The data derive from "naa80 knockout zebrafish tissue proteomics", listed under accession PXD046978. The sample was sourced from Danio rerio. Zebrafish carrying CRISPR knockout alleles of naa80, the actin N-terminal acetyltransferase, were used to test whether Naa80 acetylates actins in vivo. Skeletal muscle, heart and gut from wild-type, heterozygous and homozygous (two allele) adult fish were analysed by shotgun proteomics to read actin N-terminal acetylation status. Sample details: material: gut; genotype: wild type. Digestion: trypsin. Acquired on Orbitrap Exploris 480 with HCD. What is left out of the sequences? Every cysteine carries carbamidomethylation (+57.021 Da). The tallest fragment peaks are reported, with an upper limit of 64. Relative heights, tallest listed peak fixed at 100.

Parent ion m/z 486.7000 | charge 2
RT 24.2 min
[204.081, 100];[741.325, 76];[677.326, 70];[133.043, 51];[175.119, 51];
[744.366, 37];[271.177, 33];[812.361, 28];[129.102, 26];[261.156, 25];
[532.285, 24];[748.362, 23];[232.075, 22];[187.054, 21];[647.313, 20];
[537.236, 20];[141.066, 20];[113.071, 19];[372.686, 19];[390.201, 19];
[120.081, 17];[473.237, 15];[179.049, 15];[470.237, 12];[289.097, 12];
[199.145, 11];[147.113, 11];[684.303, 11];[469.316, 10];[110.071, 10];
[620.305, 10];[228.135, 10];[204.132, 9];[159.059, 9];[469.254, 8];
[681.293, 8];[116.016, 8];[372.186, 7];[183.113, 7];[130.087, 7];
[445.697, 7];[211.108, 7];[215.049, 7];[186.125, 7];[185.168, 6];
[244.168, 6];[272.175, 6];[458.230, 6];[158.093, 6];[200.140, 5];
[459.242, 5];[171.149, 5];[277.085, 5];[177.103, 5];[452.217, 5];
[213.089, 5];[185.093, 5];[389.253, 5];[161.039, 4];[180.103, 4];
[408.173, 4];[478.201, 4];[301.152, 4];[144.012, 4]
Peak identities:
120.081 F immonium
129.102 y1-H2O
130.087 y1-NH3
133.043 a1
147.113 y1
186.125 y2-H2O
204.081 a2
204.132 y2
232.075 b2
261.156 y3
289.097 b3
372.186 y4-H2O
390.201 y4
473.237 y5-CH4SO
537.236 y5
620.305 y6-CH4SO
677.326 y7-CH4SO
684.303 y6
741.325 y7
748.362 y8-CH4SO
812.361 y8
Assignment: CAGFM(+15.99)EGGK, probability 99%
Mods: oxidation on M5
Precursor mass error: +1.4 ppm
Intensity explained: 55%
Bond coverage: 8 of 8
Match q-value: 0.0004
Observed mass: 971.385 Da
Residues the ladder does not order: none